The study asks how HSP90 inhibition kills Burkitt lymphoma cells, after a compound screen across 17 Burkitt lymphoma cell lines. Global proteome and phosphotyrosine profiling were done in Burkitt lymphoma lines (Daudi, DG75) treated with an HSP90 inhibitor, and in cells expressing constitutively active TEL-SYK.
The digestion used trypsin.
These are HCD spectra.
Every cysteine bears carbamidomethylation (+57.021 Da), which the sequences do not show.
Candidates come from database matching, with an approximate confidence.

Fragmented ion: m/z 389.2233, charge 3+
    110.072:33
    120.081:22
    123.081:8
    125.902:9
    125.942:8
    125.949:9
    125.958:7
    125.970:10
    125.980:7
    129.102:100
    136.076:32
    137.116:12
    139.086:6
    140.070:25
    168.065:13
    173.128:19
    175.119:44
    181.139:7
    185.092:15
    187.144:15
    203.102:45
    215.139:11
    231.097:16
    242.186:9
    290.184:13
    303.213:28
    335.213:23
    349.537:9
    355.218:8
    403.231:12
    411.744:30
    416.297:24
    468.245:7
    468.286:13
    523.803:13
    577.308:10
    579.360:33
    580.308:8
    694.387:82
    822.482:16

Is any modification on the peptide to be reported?
The answer is no.

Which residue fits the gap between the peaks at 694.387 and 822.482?
gap=128.095; residue=lysine (K); residue mass=128.095

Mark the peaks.
* 136.076 = immonium Y
* 175.119 = y1
* 203.102 = a2
* 231.097 = b2
* 242.186 = internal LK
* 290.184 = y4++
* 303.213 = y2
* 403.231 = y6-NH3++
* 411.744 = y6++
* 416.297 = y3
* 468.286 = y7++
* 523.803 = y8-H2O++
* 579.360 = y4
* 694.387 = y5
* 822.482 = y6

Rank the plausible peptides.
1. TELKDYLKR 99%